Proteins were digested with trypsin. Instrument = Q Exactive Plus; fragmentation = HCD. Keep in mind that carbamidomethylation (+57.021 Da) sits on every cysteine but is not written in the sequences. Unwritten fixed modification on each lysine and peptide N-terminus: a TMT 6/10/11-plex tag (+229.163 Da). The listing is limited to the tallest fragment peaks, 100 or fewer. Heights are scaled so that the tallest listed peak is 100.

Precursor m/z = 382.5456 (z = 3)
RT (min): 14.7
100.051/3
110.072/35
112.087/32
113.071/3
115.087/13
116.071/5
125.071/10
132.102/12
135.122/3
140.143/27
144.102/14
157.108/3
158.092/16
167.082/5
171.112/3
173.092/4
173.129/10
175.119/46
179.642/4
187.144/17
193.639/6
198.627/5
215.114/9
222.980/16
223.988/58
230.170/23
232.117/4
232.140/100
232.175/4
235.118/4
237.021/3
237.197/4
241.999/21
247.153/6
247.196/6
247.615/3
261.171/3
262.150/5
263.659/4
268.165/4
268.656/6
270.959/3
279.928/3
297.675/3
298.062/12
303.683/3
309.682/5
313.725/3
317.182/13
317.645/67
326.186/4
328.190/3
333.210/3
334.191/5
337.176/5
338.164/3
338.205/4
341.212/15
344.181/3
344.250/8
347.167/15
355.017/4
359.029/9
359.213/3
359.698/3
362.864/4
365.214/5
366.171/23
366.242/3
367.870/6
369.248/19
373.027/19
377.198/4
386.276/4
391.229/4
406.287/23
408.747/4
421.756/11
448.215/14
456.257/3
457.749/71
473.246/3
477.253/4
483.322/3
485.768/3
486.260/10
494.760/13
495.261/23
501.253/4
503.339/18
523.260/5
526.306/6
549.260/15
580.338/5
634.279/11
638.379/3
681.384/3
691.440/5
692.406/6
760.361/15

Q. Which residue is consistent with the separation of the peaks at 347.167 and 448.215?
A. Gap 101.048: threonine (T), residue mass 101.048.

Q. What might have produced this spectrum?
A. RPNTTDGR
How sure: 0.99
Next best: nothing close

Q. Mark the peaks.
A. {"175.12": "y1", "232.14": "y2", "347.17": "y3", "448.22": "y4", "549.26": "y5", "760.36": "y7", "386.28": "b1", "193.64": "b1(2+)", "483.32": "b2", "457.75": "b6(2+)", "486.26": "b7(2+)", "157.11": "y1-H2O", "158.09": "y1-NH3", "215.11": "y2-NH3", "580.34": "b3-NH3", "681.38": "b4-NH3", "391.23": "b5-H2O(2+)", "477.25": "b7-H2O(2+)", "112.09": "immonium R-NH3", "230.17": "cleaved tag"}

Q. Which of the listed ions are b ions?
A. b1, b2, b6 and b7.

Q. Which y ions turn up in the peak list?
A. y1, y2, y3, y4, y5 and y7.

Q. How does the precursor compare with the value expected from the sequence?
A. Error in ppm: -0.2 (calculated m/z 382.5457).